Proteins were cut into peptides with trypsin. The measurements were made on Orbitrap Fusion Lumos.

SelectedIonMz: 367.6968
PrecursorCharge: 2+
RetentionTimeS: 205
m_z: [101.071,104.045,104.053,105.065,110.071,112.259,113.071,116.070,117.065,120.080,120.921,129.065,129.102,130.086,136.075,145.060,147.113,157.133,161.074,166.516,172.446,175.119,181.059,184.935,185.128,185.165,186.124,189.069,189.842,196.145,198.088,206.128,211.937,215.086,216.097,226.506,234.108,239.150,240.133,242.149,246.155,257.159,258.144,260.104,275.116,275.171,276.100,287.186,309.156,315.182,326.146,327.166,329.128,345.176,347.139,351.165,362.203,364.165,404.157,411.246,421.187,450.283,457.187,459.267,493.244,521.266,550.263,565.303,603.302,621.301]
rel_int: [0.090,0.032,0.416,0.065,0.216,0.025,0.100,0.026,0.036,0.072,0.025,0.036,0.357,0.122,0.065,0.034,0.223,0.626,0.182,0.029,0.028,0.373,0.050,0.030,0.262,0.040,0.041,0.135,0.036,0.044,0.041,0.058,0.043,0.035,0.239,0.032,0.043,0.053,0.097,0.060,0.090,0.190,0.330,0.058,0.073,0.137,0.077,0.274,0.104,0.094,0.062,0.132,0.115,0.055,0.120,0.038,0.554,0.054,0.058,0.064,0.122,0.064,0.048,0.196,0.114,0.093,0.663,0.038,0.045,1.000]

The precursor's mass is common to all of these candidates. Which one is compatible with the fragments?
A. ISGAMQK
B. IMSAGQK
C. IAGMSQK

C, which is IAGMSQK. Tally of matched b and y ions: 4 for A, 3 for B and 8 for C.

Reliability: 99%
Assigned peaks:
| m/z | ion |
|---|---|
| 147.113 | y1 |
| 275.171 | y2 |
| 362.203 | y3 |
| 493.244 | y4 |
| 550.263 | y5 |
| 621.301 | y6 |
| 185.128 | b2 |
| 242.149 | b3 |
| 129.102 | y1-H2O |
| 130.086 | y1-NH3 |
| 257.159 | y2-H2O |
| 258.144 | y2-NH3 |
| 345.176 | y3-NH3 |
| 157.133 | a2 |
| 129.065 | int. AG |
| 161.074 | int. GM-CO |
| 189.069 | int. GM |
| 198.088 | int. SQ-H2O |
| 216.097 | int. SQ |
| 260.104 | int. AGM |
| 276.100 | int. GMS |
| 329.128 | int. MSQ-H2O |
| 347.139 | int. MSQ |
| 404.157 | int. GMSQ |
| 101.071 | Q immonium |
| 104.053 | M immonium |